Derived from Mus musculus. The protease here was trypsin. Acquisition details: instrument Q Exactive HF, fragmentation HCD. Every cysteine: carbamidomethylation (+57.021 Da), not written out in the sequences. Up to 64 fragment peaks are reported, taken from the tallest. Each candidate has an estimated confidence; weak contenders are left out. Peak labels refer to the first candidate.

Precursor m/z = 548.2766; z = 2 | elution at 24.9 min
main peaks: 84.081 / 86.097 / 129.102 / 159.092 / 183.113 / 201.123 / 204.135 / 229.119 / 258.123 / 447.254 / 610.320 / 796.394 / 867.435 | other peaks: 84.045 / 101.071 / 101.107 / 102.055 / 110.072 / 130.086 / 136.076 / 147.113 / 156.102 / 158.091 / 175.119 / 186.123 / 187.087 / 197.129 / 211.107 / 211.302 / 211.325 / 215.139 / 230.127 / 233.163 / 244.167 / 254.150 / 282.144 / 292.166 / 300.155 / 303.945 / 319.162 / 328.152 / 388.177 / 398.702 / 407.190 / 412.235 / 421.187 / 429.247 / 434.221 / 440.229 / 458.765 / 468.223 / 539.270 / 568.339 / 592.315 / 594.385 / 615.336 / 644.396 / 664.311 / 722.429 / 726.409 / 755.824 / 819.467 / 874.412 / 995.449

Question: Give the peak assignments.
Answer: {"84.045": "E-H2O immonium", "84.081": "K-NH3 immonium", "101.107": "K immonium", "102.055": "a(1)", "129.102": "y(1)-H2O", "130.086": "y(1)-NH3", "136.076": "Y immonium", "147.113": "y(1)", "159.092": "W immonium", "186.123": "y(2)-H2O", "201.123": "a(2)", "204.135": "y(2)", "211.107": "b(2)-H2O", "229.119": "b(2)", "230.127": "int AW-CO", "258.123": "int AW", "282.144": "b(3)-H2O", "292.166": "int YK", "300.155": "b(3)", "319.162": "y(3)", "398.702": "y(6)++", "407.190": "int YKD", "421.187": "int AWY", "429.247": "y(4)-H2O", "434.221": "y(7)++", "447.254": "y(4)", "468.223": "b(4)-H2O", "539.270": "parent-H2O++", "592.315": "y(5)-H2O", "610.320": "y(5)", "796.394": "y(6)", "867.435": "y(7)", "874.412": "b(7)-H2O"}

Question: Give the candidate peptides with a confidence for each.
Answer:
#1 EVAWYKDGK, 99%

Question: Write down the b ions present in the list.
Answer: b2 and b3.

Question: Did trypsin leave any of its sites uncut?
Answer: Missed after K6; count 1.

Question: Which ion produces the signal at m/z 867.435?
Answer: mz=867.435; ion=y(7); description=the last 7 residues (AWYKDGK), charge 1+

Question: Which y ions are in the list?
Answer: y1, y2, y3, y4, y5, y6 and y7.